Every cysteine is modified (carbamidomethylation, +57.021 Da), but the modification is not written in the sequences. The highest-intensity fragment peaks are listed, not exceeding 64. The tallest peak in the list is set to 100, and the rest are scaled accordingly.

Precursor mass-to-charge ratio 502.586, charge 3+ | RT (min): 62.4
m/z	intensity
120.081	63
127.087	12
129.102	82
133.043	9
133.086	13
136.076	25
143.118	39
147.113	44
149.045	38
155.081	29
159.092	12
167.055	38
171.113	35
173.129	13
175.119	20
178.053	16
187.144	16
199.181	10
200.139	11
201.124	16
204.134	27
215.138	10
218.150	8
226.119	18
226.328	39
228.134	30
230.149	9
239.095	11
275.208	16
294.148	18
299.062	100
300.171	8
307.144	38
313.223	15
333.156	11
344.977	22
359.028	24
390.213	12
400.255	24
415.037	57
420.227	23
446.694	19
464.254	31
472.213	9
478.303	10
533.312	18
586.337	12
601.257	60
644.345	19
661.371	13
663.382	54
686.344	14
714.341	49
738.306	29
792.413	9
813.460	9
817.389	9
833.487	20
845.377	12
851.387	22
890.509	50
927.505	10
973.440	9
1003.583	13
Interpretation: ERGEELMQILCK - 0.99
Cleavages seen: 8 of 11
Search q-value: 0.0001
Organism: Rattus norvegicus
Assigned peaks:
120.081	63	?
127.087	12	?
129.102	82	y_1-H2O
133.043	9	imm(C(cam))
133.086	13	?
136.076	25	?
143.118	39	?
147.113	44	y_1
149.045	38	?
155.081	29	?
159.092	12	?
167.055	38	?
171.113	35	?
173.129	13	?
175.119	20	?
178.053	16	?
187.144	16	?
199.181	10	?
200.139	11	?
201.124	16	?
204.134	27	?
215.138	10	?
218.150	8	?
226.119	18	?
226.328	39	?
228.134	30	?
230.149	9	?
239.095	11	?
275.208	16	?
294.148	18	?
299.062	100	?
300.171	8	?
307.144	38	y_2
313.223	15	?
333.156	11	?
344.977	22	?
359.028	24	?
390.213	12	?
400.255	24	?
415.037	57	?
420.227	23	y_3
446.694	19	?
464.254	31	?
472.213	9	b_4
478.303	10	?
533.312	18	y_4
586.337	12	?
601.257	60	b_5
644.345	19	y_5-NH3
661.371	13	y_5
663.382	54	?
686.344	14	a_6
714.341	49	b_6
738.306	29	?
792.413	9	y_6
813.460	9	?
817.389	9	a_7
833.487	20	?
845.377	12	b_7
851.387	22	?
890.509	50	?
927.505	10	?
973.440	9	b_8
1003.583	13	?
Looks chimeric with: KGWLTINNIGIM(+15.99)K/3 at m/z 501.95, with 294.148 (y_2) | 464.254 (y_4) | 586.337 (b_5) | 813.460 (b_7) | 927.505 (b_8)

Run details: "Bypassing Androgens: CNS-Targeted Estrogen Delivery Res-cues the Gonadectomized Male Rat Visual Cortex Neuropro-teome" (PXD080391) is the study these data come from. Sample origin: Rattus norvegicus. Conditions of this sample: strain: Brown Norway; material: visual cortex. Protein cleavage by trypsin. MS instrument: Orbitrap Exploris 480.